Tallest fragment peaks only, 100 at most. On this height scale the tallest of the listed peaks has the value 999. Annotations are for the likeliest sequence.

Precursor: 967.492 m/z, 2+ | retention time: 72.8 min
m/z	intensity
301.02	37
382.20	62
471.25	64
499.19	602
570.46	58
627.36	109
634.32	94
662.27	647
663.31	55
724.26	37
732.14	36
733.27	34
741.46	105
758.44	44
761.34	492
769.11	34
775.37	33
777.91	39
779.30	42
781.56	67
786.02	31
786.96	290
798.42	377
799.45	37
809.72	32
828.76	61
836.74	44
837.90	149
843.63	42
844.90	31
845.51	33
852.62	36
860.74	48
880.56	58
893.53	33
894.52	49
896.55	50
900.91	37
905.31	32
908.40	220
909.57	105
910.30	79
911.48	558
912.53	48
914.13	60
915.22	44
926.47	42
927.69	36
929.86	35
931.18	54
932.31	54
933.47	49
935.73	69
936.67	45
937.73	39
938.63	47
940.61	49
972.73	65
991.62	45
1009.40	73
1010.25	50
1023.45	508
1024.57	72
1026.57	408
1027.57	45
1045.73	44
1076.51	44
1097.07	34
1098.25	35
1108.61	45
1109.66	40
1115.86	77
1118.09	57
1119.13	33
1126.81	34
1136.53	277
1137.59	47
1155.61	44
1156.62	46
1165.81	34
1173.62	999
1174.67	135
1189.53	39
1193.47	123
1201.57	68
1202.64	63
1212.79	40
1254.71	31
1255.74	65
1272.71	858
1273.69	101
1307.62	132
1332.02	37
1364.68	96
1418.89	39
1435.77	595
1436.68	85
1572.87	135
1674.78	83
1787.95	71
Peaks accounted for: y5 = 570.46 | y6 +G = 627.36 | y7 +N = 741.46 | y8 +G = 798.42 | y9 +L = 911.48 | y10 +D = 1026.57 | y11 +F = 1173.62 | y12 +V = 1272.71 | y13 +Y = 1435.77 | y14 +H = 1572.87 | y14++ = 786.96 | b4 = 499.19 | b5 +Y = 662.27 | b6 +V = 761.34 | b7 +F = 908.40 | b8 +D = 1023.45 | b9 +L = 1136.53 | b10 +G = 1193.47 | b11 +N = 1307.62 | b12 +G = 1364.68 | b15 +PNV = 1674.78 | b15++ = 837.90 | b16 +I = 1787.95 | y9-H2O = 893.53 | y11-H2O = 1155.61 | y11-NH3 = 1156.62 | y12-H2O = 1254.71 | y12-NH3 = 1255.74 | a4 = 471.25 | a5 = 634.32 | b5 iso1 = 663.31 | y8 iso1 = 799.45 | b7 iso1 = 909.57 | y9 iso1 = 912.53 | b8 iso1 = 1024.57 | y10 iso1 = 1027.57 | b9 iso1 = 1137.59 | y11 iso1 = 1174.67 | y12 iso1 = 1273.69 | y13 iso1 = 1436.68
Call: [Formyl]-GYIHYVFDLGNGPNVIK, 80%
Precursor neutral mass: 1932.969 Da

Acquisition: The study covers Mus musculus and Rattus norvegicus. Sample details: material: brain membrane fraction; treatment: affinity purification with anti-NRX3; method: Orbitrap Elite, CID top10. Digestion of the proteins employed trypsin. Tandem mass spectra were obtained by CID. Fragments were measured at unit resolution, so match them within 0.5 m/z.